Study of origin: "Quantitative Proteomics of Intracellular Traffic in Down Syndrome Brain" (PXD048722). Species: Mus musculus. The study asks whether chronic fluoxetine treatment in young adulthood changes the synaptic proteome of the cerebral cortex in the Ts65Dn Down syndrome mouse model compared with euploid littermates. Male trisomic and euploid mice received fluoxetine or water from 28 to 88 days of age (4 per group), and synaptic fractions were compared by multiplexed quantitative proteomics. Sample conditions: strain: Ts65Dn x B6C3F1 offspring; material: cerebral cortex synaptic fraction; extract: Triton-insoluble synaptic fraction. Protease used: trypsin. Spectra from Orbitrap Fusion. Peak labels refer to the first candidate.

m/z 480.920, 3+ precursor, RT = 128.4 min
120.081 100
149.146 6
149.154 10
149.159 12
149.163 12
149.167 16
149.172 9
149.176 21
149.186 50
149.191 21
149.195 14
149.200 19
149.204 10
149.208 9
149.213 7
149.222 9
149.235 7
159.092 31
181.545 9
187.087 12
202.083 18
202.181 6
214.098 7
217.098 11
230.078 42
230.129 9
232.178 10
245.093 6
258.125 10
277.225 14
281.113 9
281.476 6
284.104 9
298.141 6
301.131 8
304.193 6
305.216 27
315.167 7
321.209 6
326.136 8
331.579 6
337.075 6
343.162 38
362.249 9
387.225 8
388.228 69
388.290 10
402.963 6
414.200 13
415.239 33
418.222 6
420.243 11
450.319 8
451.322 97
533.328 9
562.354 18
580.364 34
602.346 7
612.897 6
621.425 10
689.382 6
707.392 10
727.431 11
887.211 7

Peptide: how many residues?
9 residues in total.

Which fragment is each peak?
y1 +K[+304.2071] (451.322) | y2 +E (580.364) | y3 +F (727.431) | b2 +ND (230.078) | b3 +I (343.162) | b4 +A (414.200) | y2-H2O (562.354) | b3-NH3 (326.136) | a2 (202.083) | a3 (315.167) | imm(F) (120.081) | imm(W) (159.092) | cleaved tag (305.216)

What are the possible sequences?
NDIAWNFEK[+304.2071] [0.99]

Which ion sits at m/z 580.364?
m/z 580.364 is y2: the last 2 residues (EK), charge 1+.

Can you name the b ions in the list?
b2, b3 and b4.